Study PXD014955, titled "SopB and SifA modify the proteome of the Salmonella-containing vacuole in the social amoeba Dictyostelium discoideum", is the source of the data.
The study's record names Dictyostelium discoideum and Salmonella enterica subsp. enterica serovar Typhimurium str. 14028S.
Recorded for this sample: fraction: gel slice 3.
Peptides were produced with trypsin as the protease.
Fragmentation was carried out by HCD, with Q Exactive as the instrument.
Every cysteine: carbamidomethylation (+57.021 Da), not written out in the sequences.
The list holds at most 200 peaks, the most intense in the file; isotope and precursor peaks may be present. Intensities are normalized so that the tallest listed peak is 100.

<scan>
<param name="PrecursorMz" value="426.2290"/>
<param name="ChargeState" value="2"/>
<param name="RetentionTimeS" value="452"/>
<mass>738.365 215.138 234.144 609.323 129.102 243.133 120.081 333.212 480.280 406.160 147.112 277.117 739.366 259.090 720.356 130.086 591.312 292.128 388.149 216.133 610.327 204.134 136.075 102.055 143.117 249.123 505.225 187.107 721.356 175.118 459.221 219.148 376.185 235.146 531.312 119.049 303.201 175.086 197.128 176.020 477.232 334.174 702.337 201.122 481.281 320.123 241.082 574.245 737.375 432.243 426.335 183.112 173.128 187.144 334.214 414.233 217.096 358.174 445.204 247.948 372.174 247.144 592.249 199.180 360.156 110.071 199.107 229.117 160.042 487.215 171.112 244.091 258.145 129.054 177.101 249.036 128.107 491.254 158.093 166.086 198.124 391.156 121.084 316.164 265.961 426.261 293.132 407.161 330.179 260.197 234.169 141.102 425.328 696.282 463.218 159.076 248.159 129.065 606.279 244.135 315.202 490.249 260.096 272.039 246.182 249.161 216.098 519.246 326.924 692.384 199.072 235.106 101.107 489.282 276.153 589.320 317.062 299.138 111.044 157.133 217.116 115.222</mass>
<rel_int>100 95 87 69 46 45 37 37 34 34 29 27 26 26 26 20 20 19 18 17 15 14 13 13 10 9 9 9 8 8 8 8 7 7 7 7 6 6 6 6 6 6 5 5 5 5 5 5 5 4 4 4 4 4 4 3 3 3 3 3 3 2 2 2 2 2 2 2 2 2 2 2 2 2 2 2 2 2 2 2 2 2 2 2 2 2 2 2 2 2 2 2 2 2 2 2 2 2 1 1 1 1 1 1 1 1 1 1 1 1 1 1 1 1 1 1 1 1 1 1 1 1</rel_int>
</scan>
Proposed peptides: {"IEEFVSK": "confident, 99%"}
Mods: none
Formula: C39H62N8O13
Monoisotopic mass: 850.4436 Da
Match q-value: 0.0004
Source protein: Bifunctional protein argC, mitochondrial (argC, Q54M18)
Taxon: Dictyostelium discoideum
Order taken from the database: none
Fragment annotation: immonium K at 101.11, immonium E at 102.06, immonium F at 120.08, immonium F 13C at 121.08, y1-H2O at 129.10, y1-NH3 at 130.09, y1 at 147.11, VS internal at 187.11, a2 at 215.14, y2-H2O at 216.13, y2-NH3 at 217.12, FV-CO internal at 219.15, y2 at 234.14, y2 13C at 235.15, EE-H2O internal at 241.08, b2 at 243.13, b2 13C at 244.14, FV internal at 247.14, EF-CO internal at 249.12, EE internal at 259.09, EE internal 13C at 260.10, EF internal at 277.12, y3-H2O at 315.20, FVS-H2O internal at 316.16, y3 at 333.21, FVS internal at 334.17, y3 13C at 334.21, EFV-H2O internal at 358.17, b3 at 372.17, EFV internal at 376.19, EEF-H2O internal at 388.15, EEF internal at 406.16, EEF internal 13C at 407.16, EFVS internal at 463.22, y4 at 480.28, y4 13C at 481.28, EEFV internal at 505.23, b4 at 519.25, y5-H2O at 591.31, y5 at 609.32, y5 13C at 610.33, y6-H2O at 720.36, y6-H2O 13C at 721.36, y6 at 738.37, y6 13C at 739.37